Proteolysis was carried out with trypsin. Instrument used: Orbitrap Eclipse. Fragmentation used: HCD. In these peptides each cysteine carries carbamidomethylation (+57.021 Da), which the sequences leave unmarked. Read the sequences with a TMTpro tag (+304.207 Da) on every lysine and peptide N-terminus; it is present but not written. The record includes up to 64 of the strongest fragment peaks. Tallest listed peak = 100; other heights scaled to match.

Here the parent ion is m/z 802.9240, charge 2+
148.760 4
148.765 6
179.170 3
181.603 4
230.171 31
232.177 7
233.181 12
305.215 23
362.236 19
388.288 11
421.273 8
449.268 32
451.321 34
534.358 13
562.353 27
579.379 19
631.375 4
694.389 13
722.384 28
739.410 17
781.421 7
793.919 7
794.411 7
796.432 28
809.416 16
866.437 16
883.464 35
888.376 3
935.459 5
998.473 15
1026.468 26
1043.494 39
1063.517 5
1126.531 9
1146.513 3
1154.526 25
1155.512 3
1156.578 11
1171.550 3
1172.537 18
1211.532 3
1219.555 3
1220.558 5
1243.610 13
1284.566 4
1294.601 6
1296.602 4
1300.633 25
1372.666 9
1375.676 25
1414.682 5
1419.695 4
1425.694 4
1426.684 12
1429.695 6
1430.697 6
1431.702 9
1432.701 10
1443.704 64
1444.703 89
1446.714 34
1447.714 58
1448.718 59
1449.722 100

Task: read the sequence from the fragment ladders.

Since the precursor at m/z 802.9240 has charge 2+, its neutral mass is 1603.833 Da.

Reading from the C-terminal end, the y series starts at water plus a proton (19.018):
y1 451.321: +432.303 = K(+304.21)
y2 579.379: +128.058 = Q
y3 739.410: +160.031 = C(+57.02)
y4 796.432: +57.022 = G
y5 883.464: +87.032 = S
y6 1043.494: +160.030 = C(+57.02)
y7 1156.578: +113.084 = L/I
y8 1243.610: +87.032 = S
Taking the last y ion from MH+ leaves 361.23 = G with the terminal +304.21

b ions read from the N-terminal end; the starting point is a proton (1.007):
b1 362.236: +361.229 = G with the terminal +304.21
b2 449.268: +87.032 = S
b3 562.353: +113.085 = L/I
b4 722.384: +160.031 = C(+57.02)
b5 809.416: +87.032 = S
b6 866.437: +57.021 = G
b7 1026.468: +160.031 = C(+57.02)
b8 1154.526: +128.058 = Q
Delta (MH+ - H2O - last b): 432.30 = K(+304.21)

Matched to GSLCSGCQK, 1603.831 Da calc. Caveat: nothing in these steps tells L from I.

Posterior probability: 99%
Labelled peaks: y6 = 1043.49 | y5 = 883.46 | y1 = 451.32 | b2 = 449.27 | y4 = 796.43 | b4 = 722.38 | b3 = 562.35 | b7 = 1026.47 | b8 = 1154.53 | whole tag = 305.22 | y2 = 579.38 | b1 = 362.24 | y3 = 739.41 | b5 = 809.42 | b6 = 866.44 | a7 = 998.47 | a3 = 534.36 | y8 = 1243.61 | a4 = 694.39 | y7 = 1156.58 | a8 = 1126.53 | a2 = 421.27 | parent-NH3²⁺ = 794.41 | a5 = 781.42 | parent-H2O²⁺ = 793.92